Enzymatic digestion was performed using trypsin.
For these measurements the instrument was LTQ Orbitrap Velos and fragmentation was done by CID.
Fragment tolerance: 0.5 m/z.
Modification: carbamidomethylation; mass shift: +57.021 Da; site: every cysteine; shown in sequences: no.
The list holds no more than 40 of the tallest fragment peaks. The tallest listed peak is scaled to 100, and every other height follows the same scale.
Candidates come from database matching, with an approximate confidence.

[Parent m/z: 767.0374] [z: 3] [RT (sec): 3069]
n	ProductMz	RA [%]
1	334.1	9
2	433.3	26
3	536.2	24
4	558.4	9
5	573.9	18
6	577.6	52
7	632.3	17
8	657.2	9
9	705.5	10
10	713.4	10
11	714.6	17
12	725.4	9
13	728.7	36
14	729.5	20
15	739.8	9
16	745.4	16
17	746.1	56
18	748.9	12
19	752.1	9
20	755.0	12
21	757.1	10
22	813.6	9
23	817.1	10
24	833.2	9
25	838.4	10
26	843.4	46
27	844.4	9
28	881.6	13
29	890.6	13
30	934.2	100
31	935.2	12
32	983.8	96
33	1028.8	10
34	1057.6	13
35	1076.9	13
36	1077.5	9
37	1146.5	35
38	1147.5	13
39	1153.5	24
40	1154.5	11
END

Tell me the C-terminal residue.
K = lysine.

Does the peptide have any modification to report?
Yes, this peptide carries oxidation on M1.

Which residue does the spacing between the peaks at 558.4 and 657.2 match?
The spacing of 98.8 matches valine (V), whose residue mass is 99.1.

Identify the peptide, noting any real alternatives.
M[Oxidation]WVSFIHGGDPNVDAVQWPK, high

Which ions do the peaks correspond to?
558.4 y4+ | 657.2 y5+ +V | 843.4 y7+ +DA | 1153.5 y10+ +PNV | 577.6 y10++ | 817.1 y15++ | 890.6 y16++ +F | 934.2 y17++ +S | 983.8 y18++ +V | 334.1 b2+ +M[Oxidation]W | 433.3 b3+ +V | 1146.5 b10+ | 573.9 b10++ | 728.7 b13++ +PNV | 1028.8 b18++ | 881.6 y16-H2O++ | 1076.9 y19++ or b19++ | 844.4 y7+ isotope | 1147.5 b10+ isotope | 1154.5 y10+ isotope

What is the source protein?
Carboxylesterase type B domain-containing protein (BN1723_007262, A0A0G4NK44), residues 941 to 960 (not unique: other genes encoding it, 2).

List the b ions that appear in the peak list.
b2, b3, b10, b13 and b18.

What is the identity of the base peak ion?
At m/z 934.2 the ion is y17++, which denotes the last 17 residues (SFIHGGDPNVDAVQWPK), charge 2+.

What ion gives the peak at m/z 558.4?
That peak, m/z 558.4, is y4+: the last 4 residues (QWPK), charge 1+.